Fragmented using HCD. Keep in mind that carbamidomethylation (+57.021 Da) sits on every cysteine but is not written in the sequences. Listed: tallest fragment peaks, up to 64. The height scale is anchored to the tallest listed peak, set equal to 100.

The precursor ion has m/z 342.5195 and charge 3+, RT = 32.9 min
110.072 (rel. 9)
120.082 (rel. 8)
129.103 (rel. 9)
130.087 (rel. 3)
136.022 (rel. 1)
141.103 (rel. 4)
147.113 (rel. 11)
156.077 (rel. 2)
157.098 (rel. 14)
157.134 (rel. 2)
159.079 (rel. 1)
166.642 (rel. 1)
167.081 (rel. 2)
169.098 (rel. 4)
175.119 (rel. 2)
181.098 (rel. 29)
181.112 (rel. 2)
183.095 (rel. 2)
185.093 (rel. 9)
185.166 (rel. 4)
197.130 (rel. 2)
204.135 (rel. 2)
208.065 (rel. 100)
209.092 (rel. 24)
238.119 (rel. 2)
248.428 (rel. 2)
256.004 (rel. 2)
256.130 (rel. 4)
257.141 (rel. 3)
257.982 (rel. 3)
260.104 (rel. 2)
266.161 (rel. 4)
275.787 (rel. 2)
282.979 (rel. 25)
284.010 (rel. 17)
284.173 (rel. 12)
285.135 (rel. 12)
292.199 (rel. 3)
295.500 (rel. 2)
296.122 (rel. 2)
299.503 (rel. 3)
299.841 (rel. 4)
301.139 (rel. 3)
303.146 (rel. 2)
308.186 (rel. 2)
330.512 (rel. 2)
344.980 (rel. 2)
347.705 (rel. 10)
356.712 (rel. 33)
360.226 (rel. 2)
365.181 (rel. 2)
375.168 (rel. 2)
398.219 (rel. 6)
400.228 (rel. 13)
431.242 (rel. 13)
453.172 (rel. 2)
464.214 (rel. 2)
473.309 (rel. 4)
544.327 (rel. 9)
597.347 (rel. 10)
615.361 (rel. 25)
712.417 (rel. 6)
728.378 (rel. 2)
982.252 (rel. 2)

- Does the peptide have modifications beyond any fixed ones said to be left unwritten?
  No, none to report.

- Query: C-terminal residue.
  Lysine, i.e. K.

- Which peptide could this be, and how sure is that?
  - EPSPALFHK: firm, 99%

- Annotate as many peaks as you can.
  immonium H 110.072
immonium F 120.082
y1-H2O 129.103
y1-NH3 130.087
y1 147.113
b2-H2O 209.092
SPA-H2O internal 238.119
SPA internal 256.130
y2-H2O 266.161
y2 284.173
b3-H2O 296.122
y8+++ 299.503
y5++ 308.186
y6++ 356.712
LFH internal 398.219
y7++ 400.228
y3 431.242
b5-H2O 464.214
y4 544.327
y5 615.361
y6 712.417